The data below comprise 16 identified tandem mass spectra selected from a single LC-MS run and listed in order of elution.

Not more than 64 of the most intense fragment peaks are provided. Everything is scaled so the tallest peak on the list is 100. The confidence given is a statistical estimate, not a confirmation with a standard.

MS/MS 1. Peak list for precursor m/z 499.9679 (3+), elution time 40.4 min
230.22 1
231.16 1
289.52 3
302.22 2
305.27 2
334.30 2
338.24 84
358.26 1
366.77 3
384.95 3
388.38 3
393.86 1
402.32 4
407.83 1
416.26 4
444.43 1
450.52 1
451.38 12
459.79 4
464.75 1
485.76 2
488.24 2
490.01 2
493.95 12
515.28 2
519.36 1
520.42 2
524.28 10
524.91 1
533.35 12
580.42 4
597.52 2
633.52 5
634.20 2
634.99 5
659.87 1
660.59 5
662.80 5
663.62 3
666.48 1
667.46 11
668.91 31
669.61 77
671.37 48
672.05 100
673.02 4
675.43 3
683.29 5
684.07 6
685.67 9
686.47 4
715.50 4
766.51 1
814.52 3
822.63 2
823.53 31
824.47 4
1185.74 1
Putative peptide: [+304.2071]-RVDGVSEK[+304.2071] [secure]
Fragment ions:
338.24 b3^2
366.77 b4^2
416.26 b5^2
451.38 y1
459.79 b6^2
493.95 p-H2O^3
524.28 b7^2
580.42 y2
667.46 y3
675.43 b3
715.50 b4-NH3
766.51 y4
814.52 b5-NH3
823.53 y5
824.47 y5+i

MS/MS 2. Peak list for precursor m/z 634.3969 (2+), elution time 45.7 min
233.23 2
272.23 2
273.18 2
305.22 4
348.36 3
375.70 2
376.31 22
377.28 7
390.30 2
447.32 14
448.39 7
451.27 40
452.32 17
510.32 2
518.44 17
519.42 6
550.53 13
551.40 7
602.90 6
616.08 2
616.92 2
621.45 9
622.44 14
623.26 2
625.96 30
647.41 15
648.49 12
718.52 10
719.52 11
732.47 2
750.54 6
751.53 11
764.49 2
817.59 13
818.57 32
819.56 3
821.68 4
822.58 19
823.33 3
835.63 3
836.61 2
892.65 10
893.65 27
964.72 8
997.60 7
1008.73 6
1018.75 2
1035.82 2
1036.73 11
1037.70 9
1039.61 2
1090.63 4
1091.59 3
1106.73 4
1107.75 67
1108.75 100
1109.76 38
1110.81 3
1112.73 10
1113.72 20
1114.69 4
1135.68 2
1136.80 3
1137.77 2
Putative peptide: [+304.2071]-AAAEAVK[+304.2071] [secure]
Fragment ions:
348.36 a1
376.31 b1
377.28 b1+i
447.32 b2
451.27 y1
452.32 y1+i
518.44 b3
519.42 b3+i
550.53 y2
621.45 y3
647.41 b4
718.52 b5
750.54 y4
817.59 b6
821.68 y5
892.65 y6

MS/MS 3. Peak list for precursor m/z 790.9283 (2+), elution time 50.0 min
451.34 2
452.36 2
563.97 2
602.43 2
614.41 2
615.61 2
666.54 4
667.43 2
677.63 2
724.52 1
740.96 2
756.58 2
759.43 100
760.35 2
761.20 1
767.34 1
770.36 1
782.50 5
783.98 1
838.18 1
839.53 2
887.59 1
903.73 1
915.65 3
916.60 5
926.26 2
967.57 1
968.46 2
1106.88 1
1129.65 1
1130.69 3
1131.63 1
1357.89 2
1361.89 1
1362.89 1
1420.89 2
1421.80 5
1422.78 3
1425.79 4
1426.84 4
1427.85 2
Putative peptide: [+304.2071]-M[+15.9949]VDTAEYK[+304.2071] [probable]
Fragment ions:
451.34 y1
666.54 b3
667.43 b3+i
915.65 y5
1130.69 b7
1131.63 b7+i

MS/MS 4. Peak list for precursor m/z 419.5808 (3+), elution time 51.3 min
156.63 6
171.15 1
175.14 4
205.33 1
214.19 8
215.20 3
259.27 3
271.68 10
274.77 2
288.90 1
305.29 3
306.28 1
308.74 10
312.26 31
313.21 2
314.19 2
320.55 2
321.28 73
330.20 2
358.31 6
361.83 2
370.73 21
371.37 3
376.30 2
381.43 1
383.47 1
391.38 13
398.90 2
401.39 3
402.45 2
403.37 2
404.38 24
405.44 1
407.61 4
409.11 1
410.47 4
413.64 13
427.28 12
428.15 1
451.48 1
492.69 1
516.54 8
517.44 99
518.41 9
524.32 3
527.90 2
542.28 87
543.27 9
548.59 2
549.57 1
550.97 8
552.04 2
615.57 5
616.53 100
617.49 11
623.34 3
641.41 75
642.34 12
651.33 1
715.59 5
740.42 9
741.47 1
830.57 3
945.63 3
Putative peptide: [+304.2071]-VLVVDDHR [probable] or [+304.2071]-LVVVDDHR [outside chance]
More than one sequence is compatible with the scan.
Fragment ions (top candidate):
156.63 y2^2
175.14 y1
214.19 y3^2
259.27 b2^2
271.68 y4^2
308.74 b3^2
312.26 y2
321.28 y5^2
358.31 b4^2
370.73 y6^2
376.30 a1
404.38 b1
405.44 b1+i
413.64 p-H2O^3
427.28 y3
428.15 y3+i
517.44 b2
518.41 b2+i
524.32 y4-H2O
542.28 y4
543.27 y4+i
616.53 b3
617.49 b3+i
623.34 y5-H2O
641.41 y5
642.34 y5+i
715.59 b4
740.42 y6
741.47 y6+i
830.57 b5
945.63 b6

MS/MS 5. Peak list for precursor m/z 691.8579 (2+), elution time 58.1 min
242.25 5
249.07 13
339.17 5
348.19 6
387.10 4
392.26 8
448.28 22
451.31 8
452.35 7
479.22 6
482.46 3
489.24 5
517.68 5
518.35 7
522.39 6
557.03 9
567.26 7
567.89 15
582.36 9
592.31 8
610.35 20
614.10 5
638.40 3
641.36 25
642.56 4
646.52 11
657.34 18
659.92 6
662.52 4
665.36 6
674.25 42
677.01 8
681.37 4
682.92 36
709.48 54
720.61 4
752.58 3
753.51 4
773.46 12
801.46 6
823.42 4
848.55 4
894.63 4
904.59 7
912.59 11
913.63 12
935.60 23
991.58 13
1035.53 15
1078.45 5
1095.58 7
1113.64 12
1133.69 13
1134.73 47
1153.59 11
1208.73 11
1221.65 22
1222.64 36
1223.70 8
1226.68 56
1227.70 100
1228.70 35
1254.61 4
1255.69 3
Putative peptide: [+304.2071]-SSMVPEC[+57.0215]LR [secure]
Fragment ions:
392.26 b1
448.28 y3
451.31 a2
479.22 b2
582.36 a3
592.31 b3-H2O
610.35 b3
657.34 y5-NH3
674.25 y5
682.92 p-H2O^2
709.48 b4
773.46 y6
904.59 y7
935.60 b6
991.58 y8
1095.58 b7
1208.73 b8

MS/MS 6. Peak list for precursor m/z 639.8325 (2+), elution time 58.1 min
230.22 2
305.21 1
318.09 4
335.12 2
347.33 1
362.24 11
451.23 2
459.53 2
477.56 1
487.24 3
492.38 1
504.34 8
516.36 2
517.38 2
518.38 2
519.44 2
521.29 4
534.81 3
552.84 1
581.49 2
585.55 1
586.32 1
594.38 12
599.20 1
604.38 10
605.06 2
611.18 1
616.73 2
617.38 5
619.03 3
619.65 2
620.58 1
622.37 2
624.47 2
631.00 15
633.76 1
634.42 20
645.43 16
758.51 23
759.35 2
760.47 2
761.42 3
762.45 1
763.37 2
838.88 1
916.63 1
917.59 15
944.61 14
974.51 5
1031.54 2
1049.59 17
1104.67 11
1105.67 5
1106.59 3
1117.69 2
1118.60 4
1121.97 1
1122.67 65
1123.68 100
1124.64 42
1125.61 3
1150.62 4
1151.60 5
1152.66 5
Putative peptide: [+304.2071]-GPGEIWC[+57.0215]R [secure]
Fragment ions:
362.24 b1
504.34 y3-NH3
516.36 b3
521.29 y3
631.00 p-H2O^2
634.42 y4
645.43 b4
758.51 b5
759.35 b5+i
917.59 y7
944.61 b6
1104.67 b7
1105.67 b7+i

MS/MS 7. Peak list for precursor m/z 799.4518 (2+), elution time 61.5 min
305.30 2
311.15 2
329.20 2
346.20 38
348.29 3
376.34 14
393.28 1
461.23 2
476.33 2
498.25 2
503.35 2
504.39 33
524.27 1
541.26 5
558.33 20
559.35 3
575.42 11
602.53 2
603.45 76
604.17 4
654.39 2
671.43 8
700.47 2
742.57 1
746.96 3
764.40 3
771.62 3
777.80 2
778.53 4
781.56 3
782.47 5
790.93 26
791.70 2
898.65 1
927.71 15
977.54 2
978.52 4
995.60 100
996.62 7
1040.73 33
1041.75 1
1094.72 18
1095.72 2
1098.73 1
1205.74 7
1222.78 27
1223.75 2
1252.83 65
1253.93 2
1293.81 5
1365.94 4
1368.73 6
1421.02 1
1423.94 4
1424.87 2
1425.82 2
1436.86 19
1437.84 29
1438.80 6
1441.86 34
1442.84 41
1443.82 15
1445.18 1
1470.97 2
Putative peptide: [+304.2071]-AQVPVQLPDGNR [secure]
Fragment ions:
329.20 y3-NH3
346.20 y3
348.29 a1
376.34 b1
476.33 a2
504.39 b2
541.26 y5-NH3
558.33 y5
559.35 y5+i
575.42 a3
603.45 b3
671.43 y6
700.47 b4
771.62 a5
927.71 b6
977.54 y9-H2O
978.52 y9-NH3
995.60 y9
996.62 y9+i
1040.73 b7
1041.75 b7+i
1094.72 y10
1095.72 y10+i
1205.74 y11-NH3
1222.78 y11
1223.75 y11+i
1252.83 b9
1253.93 b9+i
1423.94 b11
1424.87 b11+i

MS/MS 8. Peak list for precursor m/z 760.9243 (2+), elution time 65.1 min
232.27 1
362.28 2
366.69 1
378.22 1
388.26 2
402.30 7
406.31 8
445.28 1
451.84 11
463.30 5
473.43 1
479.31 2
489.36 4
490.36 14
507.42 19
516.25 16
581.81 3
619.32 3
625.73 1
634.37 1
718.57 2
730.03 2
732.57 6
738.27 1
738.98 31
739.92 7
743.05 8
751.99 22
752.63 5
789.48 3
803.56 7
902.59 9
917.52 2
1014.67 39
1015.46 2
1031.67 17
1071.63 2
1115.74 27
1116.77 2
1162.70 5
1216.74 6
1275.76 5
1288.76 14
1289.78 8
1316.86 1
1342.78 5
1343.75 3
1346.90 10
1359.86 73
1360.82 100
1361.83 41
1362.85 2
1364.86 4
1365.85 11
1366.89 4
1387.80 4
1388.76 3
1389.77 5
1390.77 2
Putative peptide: [+304.2071]-TTPQAVEMLAR [secure]
Fragment ions:
406.31 b1
489.36 b2-H2O
490.36 y4
507.42 b2
619.32 y5
732.57 b4
751.99 p-H2O^2
789.48 y7
803.56 b5
902.59 b6
1014.67 y9
1031.67 b7
1115.74 y10
1116.77 y10+i
1162.70 b8
1275.76 b9
1346.90 b10

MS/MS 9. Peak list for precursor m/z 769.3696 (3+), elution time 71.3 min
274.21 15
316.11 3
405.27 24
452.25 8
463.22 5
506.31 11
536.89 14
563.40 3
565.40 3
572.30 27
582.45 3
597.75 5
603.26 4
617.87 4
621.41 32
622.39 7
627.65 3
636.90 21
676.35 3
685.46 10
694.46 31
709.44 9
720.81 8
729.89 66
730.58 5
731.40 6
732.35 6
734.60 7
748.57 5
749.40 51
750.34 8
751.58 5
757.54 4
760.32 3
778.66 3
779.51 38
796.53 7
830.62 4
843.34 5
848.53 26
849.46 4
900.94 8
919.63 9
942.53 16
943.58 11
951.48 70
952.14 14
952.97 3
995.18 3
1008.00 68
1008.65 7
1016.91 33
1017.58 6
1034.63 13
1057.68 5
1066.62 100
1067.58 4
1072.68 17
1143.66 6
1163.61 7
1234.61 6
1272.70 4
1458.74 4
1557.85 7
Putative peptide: [+304.2071]-M[+15.9949]LGSSFEAEDAVQDTMVR [secure]
Fragment ions:
274.21 y2
405.27 y3
452.25 b1
506.31 y4
536.89 b7^2
565.40 b2
572.30 b8^2
582.45 y10^2
617.87 y11^2
621.41 y5
636.90 b9^2
685.46 b10-H2O^2
694.46 b10^2
709.44 b4
720.81 b11-H2O^2
729.89 b11^2
731.40 y6-H2O
749.40 y6
750.34 y6+i
779.51 b12^2
796.53 b5
848.53 y7
849.46 y7+i
900.94 b14^2
919.63 y8
942.53 b15-H2O^2
951.48 b15^2
1008.00 b16-H2O^2
1016.91 b16^2
1034.63 y9
1057.68 b17-H2O^2
1066.62 b17^2
1072.68 b7
1143.66 b8
1163.61 y10
1234.61 y11
1272.70 b9
1458.74 b11
1557.85 b12

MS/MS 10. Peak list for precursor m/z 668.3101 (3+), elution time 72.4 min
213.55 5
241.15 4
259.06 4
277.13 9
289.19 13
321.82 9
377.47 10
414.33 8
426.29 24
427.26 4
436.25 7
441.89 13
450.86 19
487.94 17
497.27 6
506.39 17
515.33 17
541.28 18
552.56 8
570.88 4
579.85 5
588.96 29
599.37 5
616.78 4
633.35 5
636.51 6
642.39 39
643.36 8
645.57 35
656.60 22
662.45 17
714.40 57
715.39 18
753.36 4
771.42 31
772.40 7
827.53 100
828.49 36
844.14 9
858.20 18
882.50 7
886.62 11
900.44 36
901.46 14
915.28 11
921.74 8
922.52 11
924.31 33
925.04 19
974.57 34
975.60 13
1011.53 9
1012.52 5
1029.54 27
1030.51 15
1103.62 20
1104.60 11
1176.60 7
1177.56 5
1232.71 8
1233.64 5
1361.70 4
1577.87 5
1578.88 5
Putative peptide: [+304.2071]-MYDLFEEETDHGGR [secure]
Fragment ions:
289.19 y3
321.82 y6^2
377.47 y7-H2O^2
414.33 b4^2
426.29 y4
427.26 y4+i
436.25 b1
441.89 y8-H2O^2
450.86 y8^2
487.94 b5^2
506.39 y9-H2O^2
515.33 y9^2
541.28 y5
579.85 y10-H2O^2
588.96 y10^2
599.37 b2
616.78 b7^2
636.51 y11-H2O^2
642.39 y6
643.36 y6+i
645.57 y11^2
662.45 p-H2O^3
714.40 b3
715.39 b3+i
753.36 y7-H2O
771.42 y7
772.40 y7+i
827.53 b4
828.49 b4+i
858.20 b11^2
882.50 y8-H2O
886.62 b12^2
900.44 y8
901.46 y8+i
915.28 b13^2
974.57 b5
975.60 b5+i
1011.53 y9-H2O
1012.52 y9-H2O+i
1029.54 y9
1030.51 y9+i
1103.62 b6
1104.60 b6+i
1176.60 y10
1177.56 y10+i
1232.71 b7
1233.64 b7+i
1361.70 b8
1577.87 b10
1578.88 b10+i

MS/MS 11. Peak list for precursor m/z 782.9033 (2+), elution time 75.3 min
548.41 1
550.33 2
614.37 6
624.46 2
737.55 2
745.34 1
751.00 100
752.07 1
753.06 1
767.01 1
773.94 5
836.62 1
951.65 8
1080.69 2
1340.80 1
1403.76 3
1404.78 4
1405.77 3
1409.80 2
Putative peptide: [+304.2071]-GYVLVDEYM[+15.9949]R [probable]
Fragment ions:
614.37 y4
624.46 b3
737.55 b4
773.94 p-H2O^2
836.62 b5
951.65 b6
1080.69 b7

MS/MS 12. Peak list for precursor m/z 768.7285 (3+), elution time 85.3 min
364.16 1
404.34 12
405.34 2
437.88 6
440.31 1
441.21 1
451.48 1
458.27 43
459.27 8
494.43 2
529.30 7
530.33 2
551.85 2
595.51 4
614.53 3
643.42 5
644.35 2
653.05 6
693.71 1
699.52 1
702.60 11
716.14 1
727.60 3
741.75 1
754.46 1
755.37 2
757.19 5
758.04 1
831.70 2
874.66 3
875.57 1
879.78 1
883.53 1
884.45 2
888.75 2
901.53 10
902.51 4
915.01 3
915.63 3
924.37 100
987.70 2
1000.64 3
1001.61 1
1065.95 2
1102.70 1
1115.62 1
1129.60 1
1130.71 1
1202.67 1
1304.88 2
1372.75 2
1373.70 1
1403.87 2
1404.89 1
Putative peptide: [+304.2071]-VPLLM[+15.9949]LDSDVEENAPGER [secure]
Fragment ions:
404.34 b1
405.34 b1+i
437.88 b5^2
458.27 y4
459.27 y4+i
494.43 b6^2
529.30 y5
530.33 y5+i
595.51 b8^2
614.53 b3
643.42 y6
644.35 y6+i
653.05 b9^2
702.60 b10^2
727.60 b4
874.66 b5
875.57 b5+i
884.45 y8-NH3
888.75 b13^2
901.53 y8
915.01 b14-H2O^2
924.37 b14^2
1000.64 y9
1001.61 y9+i
1115.62 y10
1202.67 y11
1403.87 b10
1404.89 b10+i

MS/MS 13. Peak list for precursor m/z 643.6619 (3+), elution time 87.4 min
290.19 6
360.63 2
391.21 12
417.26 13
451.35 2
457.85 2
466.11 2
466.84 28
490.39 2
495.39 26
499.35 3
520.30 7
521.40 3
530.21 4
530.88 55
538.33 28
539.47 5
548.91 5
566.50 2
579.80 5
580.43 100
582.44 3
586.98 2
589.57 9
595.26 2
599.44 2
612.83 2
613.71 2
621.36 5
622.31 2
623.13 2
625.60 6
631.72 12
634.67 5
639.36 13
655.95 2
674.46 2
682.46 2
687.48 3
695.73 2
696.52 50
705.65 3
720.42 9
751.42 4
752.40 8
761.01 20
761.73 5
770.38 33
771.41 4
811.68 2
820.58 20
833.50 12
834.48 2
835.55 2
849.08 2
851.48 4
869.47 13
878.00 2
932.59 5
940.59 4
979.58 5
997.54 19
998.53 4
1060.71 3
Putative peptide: [+304.2071]-DGDQLVGAVMTFTDR [secure]
Fragment ions:
290.19 y2
391.21 y3
417.26 b5^2
466.84 b6^2
495.39 b7^2
499.35 y9^2
520.30 y4-H2O
521.40 y4-H2O+i
530.88 b8^2
538.33 y4
539.47 y4+i
548.91 y10^2
580.43 b9^2
621.36 y5-H2O
639.36 y5
696.52 b11^2
720.42 b4
752.40 y6-H2O
761.01 b12-H2O^2
770.38 y6
771.41 y6+i
820.58 b13^2
833.50 b5
834.48 b5+i
851.48 y7-H2O
869.47 y7
878.00 b14^2
932.59 b6
940.59 y8
997.54 y9
998.53 y9+i
1060.71 b8

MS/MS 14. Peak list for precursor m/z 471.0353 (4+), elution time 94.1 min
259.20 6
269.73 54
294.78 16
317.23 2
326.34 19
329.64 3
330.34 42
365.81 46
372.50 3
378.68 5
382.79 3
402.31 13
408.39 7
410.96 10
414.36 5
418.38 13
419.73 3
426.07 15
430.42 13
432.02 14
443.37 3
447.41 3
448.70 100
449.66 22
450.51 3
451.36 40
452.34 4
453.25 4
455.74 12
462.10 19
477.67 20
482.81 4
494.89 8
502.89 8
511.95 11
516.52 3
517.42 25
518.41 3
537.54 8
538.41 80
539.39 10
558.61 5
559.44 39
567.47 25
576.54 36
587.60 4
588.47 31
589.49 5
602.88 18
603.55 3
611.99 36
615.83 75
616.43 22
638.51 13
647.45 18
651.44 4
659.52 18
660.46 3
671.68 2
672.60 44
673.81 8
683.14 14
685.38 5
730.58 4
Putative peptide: [+304.2071]-IVAAAEEELLSK[+304.2071] [secure]
Fragment ions:
269.73 y2^2
326.34 y3^2
418.38 b1
430.42 b6^2
451.36 y1
452.34 y1+i
494.89 b7^2
511.95 y6^2
517.42 b2
518.41 b2+i
538.41 y2
539.39 y2+i
559.44 b8^2
567.47 y7-H2O^2
576.54 y7^2
588.47 b3
589.49 b3+i
611.99 y8^2
615.83 b9^2
647.45 y9^2
651.44 y3
659.52 b4
660.46 b4+i
672.60 b10^2
683.14 y10^2
730.58 b5

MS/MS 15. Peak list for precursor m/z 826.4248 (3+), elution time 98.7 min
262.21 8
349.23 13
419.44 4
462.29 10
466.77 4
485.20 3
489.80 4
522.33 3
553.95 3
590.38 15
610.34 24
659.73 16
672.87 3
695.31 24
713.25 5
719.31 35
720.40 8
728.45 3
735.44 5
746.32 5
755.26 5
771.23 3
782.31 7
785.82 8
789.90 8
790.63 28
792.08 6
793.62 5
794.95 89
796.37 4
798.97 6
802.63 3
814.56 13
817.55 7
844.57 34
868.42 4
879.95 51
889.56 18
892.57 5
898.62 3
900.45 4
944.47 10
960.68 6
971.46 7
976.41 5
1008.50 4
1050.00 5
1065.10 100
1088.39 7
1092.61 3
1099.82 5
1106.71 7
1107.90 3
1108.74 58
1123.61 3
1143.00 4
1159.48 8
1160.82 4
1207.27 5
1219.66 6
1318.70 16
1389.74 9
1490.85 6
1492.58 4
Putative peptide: [+304.2071]-NPEM[+15.9949]DAQLVAQAVAEQLSSR [secure]
Fragment ions:
262.21 y2
349.23 y3
419.44 b1
462.29 y4
590.38 y5
610.34 b8^2
695.31 b10^2
719.31 y6
720.40 y6+i
785.82 y15^2 or b12-H2O^2
790.63 y7
794.95 b12^2
844.57 b13^2
879.95 b14^2
889.56 y8
944.47 b15^2
960.68 y9
1008.50 b16^2
1065.10 b17^2
1106.71 b7
1107.90 b7+i
1108.74 b18^2
1219.66 b8
1318.70 b9
1389.74 b10

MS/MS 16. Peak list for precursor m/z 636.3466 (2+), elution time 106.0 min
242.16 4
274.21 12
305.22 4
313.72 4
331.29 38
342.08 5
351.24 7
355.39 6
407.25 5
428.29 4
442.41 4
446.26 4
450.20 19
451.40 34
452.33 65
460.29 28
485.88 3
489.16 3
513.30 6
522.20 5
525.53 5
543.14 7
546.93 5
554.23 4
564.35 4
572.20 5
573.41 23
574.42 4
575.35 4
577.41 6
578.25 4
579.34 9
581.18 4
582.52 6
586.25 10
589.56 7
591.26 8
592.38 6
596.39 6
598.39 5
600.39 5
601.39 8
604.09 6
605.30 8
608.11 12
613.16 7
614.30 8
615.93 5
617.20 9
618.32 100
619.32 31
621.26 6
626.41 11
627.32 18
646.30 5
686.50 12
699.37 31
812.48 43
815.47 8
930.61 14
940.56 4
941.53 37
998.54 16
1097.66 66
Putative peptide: [+42.0106]-SVLDEIIEGVR [secure]
Fragment ions:
274.21 y2
331.29 y3
460.29 y4
573.41 y5
574.42 y5+i
586.25 b5
627.32 p-H2O^2
686.50 y6
699.37 b6
812.48 b7
815.47 y7
930.61 y8
941.53 b8
998.54 b9
1097.66 b10

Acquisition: Sampled organism(s): Streptomyces venezuelae. The sample: strain: NRRL B-65442; material: mycelium from agar colonies; time: 5 days; mixed channels: wild type and mtrA deletion, each on MYM agar and R2YE agar; genome: NZ_CP018074.1. The digestion used trypsin. Which instrument and fragmentation? Orbitrap Eclipse and CID. Expect fragment mass errors of up to 0.5 m/z.